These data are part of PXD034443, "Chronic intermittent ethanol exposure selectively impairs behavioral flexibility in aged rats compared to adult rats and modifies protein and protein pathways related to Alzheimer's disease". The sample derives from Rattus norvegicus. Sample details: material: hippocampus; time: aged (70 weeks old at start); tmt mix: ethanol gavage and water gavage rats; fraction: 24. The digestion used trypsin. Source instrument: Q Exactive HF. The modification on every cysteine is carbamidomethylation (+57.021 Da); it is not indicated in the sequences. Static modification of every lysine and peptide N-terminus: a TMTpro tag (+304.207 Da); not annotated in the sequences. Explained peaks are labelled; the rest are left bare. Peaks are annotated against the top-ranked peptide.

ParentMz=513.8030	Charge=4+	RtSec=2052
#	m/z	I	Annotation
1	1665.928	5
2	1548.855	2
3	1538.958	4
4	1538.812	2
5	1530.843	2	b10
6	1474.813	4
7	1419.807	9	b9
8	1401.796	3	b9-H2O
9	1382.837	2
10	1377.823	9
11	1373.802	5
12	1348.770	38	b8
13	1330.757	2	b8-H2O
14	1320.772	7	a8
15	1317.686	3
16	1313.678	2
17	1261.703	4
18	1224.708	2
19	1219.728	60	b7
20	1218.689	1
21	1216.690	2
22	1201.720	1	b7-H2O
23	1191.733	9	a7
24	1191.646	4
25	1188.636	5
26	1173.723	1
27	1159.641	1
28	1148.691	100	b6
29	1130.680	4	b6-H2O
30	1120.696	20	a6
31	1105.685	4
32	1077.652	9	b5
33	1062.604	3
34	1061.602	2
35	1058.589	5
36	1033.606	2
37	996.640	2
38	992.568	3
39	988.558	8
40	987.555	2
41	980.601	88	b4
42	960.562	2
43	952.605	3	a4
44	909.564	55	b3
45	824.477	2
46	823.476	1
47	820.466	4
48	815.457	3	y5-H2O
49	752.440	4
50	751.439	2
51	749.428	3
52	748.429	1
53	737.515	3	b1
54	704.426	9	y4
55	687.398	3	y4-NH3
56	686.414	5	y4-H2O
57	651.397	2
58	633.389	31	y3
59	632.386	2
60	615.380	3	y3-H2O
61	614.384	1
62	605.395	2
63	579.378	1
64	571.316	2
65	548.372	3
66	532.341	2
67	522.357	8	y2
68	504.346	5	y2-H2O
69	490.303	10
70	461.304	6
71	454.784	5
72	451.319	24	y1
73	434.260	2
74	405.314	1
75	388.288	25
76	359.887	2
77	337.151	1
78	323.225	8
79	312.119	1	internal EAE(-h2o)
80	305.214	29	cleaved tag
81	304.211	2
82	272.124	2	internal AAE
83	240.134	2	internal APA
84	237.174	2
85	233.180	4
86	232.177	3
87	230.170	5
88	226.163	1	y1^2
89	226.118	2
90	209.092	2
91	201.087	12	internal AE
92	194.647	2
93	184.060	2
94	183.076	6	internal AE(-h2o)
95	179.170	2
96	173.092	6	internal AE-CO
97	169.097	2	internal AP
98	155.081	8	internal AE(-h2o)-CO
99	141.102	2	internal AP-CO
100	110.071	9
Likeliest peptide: KGDAPAAEAE(-h2o)AK, strong, 90%
Mods: dehydration on E10
Chemical formula: C72[13C]21H153N17[15N]6O27
Monoisotopic mass: 2051.1833 Da
Error: -0.2 ppm
Matched intensity: 72%
Neutral mass: 2051.183 Da